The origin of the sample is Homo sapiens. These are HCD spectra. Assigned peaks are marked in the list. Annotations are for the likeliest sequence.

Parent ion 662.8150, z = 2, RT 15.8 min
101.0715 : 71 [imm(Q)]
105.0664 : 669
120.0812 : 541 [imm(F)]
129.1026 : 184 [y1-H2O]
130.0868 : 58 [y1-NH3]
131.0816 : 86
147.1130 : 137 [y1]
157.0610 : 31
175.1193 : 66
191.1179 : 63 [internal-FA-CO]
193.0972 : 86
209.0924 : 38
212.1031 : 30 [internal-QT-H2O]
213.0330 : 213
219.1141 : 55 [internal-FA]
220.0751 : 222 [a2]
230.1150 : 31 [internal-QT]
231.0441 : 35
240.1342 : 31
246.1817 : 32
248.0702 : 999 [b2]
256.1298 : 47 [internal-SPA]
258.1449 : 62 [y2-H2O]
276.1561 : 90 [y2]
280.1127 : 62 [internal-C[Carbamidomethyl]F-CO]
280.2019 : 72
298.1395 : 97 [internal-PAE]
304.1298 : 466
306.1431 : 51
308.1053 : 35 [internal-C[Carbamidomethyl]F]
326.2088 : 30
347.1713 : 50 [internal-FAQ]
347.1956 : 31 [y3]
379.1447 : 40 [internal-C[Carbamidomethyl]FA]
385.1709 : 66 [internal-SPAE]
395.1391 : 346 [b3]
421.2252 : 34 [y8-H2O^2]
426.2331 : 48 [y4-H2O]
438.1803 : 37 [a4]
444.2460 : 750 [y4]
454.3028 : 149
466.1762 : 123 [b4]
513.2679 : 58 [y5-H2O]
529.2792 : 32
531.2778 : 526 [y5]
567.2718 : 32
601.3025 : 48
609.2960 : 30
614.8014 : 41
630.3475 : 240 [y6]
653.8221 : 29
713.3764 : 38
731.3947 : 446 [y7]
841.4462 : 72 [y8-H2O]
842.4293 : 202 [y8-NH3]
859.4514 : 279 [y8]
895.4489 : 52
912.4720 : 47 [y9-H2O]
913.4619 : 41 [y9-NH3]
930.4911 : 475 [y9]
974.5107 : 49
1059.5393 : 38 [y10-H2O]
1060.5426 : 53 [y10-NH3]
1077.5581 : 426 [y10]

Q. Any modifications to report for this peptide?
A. Affirmative: carbamidomethylation on C2.

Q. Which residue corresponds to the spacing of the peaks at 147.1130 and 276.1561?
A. The step is 129.0431; glutamate (E) has residue mass 129.0426 and matches it.

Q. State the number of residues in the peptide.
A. Its length is 12 residues.

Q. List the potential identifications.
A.
1. SC[Carbamidomethyl]FAQTVSPAEK | 99%

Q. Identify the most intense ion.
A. At m/z 248.0702 the ion is b2, which denotes the first 2 residues (SC), charge 1+.